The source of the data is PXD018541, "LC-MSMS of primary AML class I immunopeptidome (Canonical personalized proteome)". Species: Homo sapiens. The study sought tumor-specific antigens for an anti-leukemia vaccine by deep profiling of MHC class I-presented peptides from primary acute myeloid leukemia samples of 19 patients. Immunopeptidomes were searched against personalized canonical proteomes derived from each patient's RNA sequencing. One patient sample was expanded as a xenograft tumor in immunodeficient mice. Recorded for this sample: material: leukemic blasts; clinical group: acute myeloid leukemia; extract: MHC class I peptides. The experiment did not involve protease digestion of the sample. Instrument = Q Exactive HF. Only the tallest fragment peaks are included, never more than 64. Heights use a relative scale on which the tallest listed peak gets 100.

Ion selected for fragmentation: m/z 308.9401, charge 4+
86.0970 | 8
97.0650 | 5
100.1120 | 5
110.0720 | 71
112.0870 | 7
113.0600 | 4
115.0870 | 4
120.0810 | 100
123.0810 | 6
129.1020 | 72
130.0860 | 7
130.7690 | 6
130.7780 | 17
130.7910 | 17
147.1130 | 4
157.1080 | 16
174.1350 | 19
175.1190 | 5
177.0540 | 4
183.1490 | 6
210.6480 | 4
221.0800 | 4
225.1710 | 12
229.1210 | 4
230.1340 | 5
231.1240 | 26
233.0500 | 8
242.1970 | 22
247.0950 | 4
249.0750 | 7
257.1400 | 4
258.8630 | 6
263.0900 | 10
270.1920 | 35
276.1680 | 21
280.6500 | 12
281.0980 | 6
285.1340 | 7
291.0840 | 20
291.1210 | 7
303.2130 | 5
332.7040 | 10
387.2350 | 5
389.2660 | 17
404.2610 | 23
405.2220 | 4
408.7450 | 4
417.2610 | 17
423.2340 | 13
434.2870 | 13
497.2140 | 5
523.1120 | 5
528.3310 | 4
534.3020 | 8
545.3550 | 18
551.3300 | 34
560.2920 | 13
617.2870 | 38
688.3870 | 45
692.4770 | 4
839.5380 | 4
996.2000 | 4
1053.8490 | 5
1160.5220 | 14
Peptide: RIFKHFTRK (firm, 99%)
Formula: C58H93N19O11
Monoisotopic mass: 1231.7302 Da
Mass error: +0.9 ppm
Backbone bonds with an ion: 7 of 8
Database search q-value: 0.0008
Protein: Protein kinase C eta type (PRKCH, P24723)
Neutral mass: 1231.731 Da
Annotated peaks:
L/I immonium: 86.10
H immonium: 110.07
R-NH3 immonium: 112.09
F immonium: 120.08
y1-H2O: 129.10
y1-NH3: 130.09
y1: 147.11
y5+++: 230.13
a2: 242.20
int. HF-CO: 257.14
b2: 270.19
y4++: 276.17
int. HF: 285.13
y2: 303.21
b5-H2O++: 332.70
y3-NH3: 387.24
a3: 389.27
y3: 404.26
int. FTR: 405.22
y6++: 408.75
b3: 417.26
b4-NH3: 528.33
y4-NH3: 534.30
b4: 545.36
y4: 551.33
y5: 688.39